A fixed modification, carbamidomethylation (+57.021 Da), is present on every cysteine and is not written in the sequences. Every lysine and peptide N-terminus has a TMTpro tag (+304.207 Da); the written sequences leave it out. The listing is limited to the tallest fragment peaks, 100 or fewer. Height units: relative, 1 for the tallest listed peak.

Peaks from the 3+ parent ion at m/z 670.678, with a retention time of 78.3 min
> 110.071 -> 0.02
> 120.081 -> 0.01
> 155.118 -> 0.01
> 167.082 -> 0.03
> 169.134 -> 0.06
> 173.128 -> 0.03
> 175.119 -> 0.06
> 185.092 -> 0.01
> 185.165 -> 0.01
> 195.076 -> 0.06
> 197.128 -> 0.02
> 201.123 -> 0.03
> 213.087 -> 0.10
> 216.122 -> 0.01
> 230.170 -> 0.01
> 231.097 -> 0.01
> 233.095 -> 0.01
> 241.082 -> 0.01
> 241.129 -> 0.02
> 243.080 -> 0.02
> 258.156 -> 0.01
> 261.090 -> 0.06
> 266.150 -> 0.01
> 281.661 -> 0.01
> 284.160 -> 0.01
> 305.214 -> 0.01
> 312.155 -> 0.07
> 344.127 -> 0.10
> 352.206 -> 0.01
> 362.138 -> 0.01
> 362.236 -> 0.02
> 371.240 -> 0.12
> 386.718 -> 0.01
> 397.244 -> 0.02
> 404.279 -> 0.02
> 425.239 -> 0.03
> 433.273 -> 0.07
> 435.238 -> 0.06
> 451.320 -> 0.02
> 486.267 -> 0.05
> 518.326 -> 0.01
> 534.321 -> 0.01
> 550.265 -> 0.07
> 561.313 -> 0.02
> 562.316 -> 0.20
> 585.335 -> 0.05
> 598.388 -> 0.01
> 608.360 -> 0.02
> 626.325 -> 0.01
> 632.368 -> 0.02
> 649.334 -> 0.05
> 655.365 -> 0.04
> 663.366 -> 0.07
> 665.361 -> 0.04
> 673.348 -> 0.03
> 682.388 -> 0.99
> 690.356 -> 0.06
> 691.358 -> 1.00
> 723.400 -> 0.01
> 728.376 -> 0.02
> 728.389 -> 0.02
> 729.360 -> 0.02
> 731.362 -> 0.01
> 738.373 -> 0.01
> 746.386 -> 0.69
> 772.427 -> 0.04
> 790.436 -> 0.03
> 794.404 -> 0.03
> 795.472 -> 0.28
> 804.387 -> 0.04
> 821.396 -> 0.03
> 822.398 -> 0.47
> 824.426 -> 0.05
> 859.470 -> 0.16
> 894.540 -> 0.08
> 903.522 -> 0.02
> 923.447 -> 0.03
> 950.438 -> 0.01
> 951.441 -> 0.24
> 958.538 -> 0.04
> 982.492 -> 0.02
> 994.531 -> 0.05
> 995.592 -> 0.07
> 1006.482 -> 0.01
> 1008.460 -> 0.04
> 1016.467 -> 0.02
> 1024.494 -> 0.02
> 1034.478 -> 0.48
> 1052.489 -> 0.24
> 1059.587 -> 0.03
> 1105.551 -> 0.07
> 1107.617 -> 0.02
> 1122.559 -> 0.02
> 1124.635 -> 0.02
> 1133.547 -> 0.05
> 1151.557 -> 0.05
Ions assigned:
175.119 → y1 +R
435.238 → y3 +IM[Oxidation]
550.265 → y4 +D
649.334 → y5 +V
746.386 → y6 +P
859.470 → y7 +I
958.538 → y8 +V
1059.587 → y9 +T
362.236 → b1 +G
433.273 → b2 +A
562.316 → b3 +E
691.358 → b4 +E
822.398 → b5 +M
951.441 → b6 +E
1052.489 → b7 +T
1151.557 → b8 +V
258.156 → y2-CH4SO
371.240 → y3-CH4SO
486.267 → y4-CH4SO
585.335 → y5-CH4SO
682.388 → y6-CH4SO
728.376 → y6-H2O
729.360 → y6-NH3
795.472 → y7-CH4SO
894.540 → y8-CH4SO
995.592 → y9-CH4SO
1124.635 → y10-CH4SO
673.348 → b4-H2O
804.387 → b5-H2O
1034.478 → b7-H2O
1133.547 → b8-H2O
534.321 → a3
663.366 → a4
794.404 → a5
923.447 → a6
1024.494 → a7
169.134 → internal-PV-CO
173.128 → internal-TV-CO
197.128 → internal-PV
201.123 → internal-TV
213.087 → internal-ET-H2O
231.097 → internal-ET
233.095 → internal-EM-CO
243.080 → internal-EM-H2O
261.090 → internal-EM
312.155 → internal-PVD
344.127 → internal-MET-H2O
362.138 → internal-MET
425.239 → internal-IPVD
305.214 → tag ion
Proposed sequence: GAEEMETVIPVDIM[Oxidation]R
Posterior probability: 0.99
Other candidates: nothing close
Modifications: oxidation on M14 | Molecular formula: C79[13C]7H145N19[15N]2O29S2 | Calculated mass: 2009.0134 Da | Bond coverage: 13 of 14 | From protein: Parkinson disease protein 7 homolog (Park7, O88767) | Protein positions: 13-27 | Protein's organism: Rattus norvegicus | Observed mass: 2009.012 Da | Residues the ladder does not order: I13-M14

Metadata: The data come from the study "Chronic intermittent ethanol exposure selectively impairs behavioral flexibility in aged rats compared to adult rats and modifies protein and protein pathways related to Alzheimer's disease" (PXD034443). Organism of origin: Rattus norvegicus. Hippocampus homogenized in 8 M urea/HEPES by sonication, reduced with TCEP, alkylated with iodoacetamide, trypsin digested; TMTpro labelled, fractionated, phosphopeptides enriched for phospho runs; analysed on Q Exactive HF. Sample details: material: hippocampus; time: young adult (8 weeks old at start); tmt mix: ethanol gavage and water gavage rats; fraction: 13. The sample was digested using trypsin. Which instrument? Q Exactive HF.